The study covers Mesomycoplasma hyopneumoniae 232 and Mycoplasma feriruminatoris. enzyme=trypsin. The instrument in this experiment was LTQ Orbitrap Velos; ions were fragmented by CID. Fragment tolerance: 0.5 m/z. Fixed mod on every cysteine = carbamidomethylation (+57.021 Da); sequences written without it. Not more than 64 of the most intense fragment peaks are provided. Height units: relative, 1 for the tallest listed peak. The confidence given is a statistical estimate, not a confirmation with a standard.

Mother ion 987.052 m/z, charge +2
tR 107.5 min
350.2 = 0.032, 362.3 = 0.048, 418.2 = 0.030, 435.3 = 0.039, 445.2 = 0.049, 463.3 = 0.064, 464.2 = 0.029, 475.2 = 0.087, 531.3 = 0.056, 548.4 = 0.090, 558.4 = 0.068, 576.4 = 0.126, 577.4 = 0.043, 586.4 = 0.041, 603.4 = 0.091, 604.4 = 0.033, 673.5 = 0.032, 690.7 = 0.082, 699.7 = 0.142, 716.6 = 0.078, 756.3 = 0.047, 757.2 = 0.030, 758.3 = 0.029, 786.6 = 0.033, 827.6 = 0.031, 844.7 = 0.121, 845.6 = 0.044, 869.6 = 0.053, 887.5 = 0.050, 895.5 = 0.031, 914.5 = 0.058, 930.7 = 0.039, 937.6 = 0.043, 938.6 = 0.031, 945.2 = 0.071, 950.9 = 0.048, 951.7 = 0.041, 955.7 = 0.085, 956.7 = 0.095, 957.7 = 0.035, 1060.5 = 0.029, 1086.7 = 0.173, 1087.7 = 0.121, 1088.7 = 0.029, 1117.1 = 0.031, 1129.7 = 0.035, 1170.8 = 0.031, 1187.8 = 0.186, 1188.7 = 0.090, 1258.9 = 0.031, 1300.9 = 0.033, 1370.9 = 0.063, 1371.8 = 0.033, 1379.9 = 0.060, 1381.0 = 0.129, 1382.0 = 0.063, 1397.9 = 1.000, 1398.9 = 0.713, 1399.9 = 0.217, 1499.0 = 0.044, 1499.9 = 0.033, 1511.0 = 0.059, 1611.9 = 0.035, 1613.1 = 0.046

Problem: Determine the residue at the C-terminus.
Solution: K = lysine.

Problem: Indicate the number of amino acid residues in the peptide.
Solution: The peptide has 17 residues.

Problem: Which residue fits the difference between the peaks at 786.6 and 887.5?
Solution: gap=100.9; residue=threonine (T); residue mass=101.0

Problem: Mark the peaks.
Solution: 362.3 y3, 435.3 a4, 445.2 b4-H2O, 463.3 b4, 475.2 y4, 548.4 a5, 558.4 b5-H2O, 576.4 b5, 577.4 b5 iso1, 586.4 y5-NH3, 603.4 y5, 604.4 y5 iso1, 673.5 b6, 690.7 y12-H2O++, 699.7 y12++, 716.6 y6, 786.6 b7, 827.6 y7-NH3, 844.7 y7, 845.6 y7 iso1, 869.6 b8-H2O, 887.5 b8, 930.7 y16++, 955.7 y8-H2O, 956.7 y8-NH3, 957.7 y8-NH3 iso1, 1086.7 y9, 1087.7 y9 iso1, 1129.7 b10, 1170.8 y10-NH3, 1187.8 y10, 1188.7 y10 iso1, 1300.9 y11, 1370.9 b12, 1371.8 b12 iso1, 1379.9 y12-H2O, 1397.9 y12, 1398.9 y12 iso1, 1499.0 b13, 1499.9 b13 iso1, 1511.0 y13, 1611.9 b14

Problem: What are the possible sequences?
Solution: LSDFLPLTLEQLQINTK
P(correct): 0.99

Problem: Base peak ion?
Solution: Identity of m/z 1397.9: y12 - the last 12 residues (PLTLEQLQINTK), charge 1+.

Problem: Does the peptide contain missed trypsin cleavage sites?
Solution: No missed sites.

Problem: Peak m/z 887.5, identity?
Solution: Assignment for m/z 887.5: b8, i.e. the first 8 residues (LSDFLPLT), charge 1+.